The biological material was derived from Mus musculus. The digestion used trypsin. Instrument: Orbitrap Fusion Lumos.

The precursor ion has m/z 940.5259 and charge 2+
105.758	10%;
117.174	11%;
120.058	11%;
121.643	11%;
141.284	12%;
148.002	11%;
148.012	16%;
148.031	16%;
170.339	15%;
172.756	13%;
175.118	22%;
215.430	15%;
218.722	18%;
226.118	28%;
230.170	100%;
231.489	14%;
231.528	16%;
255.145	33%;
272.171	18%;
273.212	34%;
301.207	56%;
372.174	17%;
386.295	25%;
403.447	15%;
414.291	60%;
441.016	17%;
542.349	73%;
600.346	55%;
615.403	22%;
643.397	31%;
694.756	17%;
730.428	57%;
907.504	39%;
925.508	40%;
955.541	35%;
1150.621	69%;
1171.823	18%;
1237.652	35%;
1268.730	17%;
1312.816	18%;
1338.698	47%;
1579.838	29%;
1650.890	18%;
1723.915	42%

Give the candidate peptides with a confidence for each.
[TMT6plex]-ALQTSPQPVEGTGLPR (99%)

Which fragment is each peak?
y1 = 175.118, int PQ = 226.118, cleaved tag = 230.170, y2-NH3 = 255.145, y2 = 272.171, a1 = 273.212, b1 = 301.207, a2 = 386.295, b2 = 414.291, b3 = 542.349, y6 = 600.346, a4 = 615.403, b4 = 643.397, b5 = 730.428, y9-H2O = 907.504, y9 = 925.508, b7 = 955.541, y11 = 1150.621, y12 = 1237.652, y13 = 1338.698, y15 = 1579.838

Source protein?
Inositol hexakisphosphate and diphosphoinositol-pentakisphosphate kinase 1 (Ppip5k1, A2ARP1), residues 955 to 970.

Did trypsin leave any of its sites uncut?
No missed cleavages.

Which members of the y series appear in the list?
y1, y2, y6, y9, y11, y12, y13 and y15.

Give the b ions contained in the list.
b1, b2, b3, b4, b5 and b7.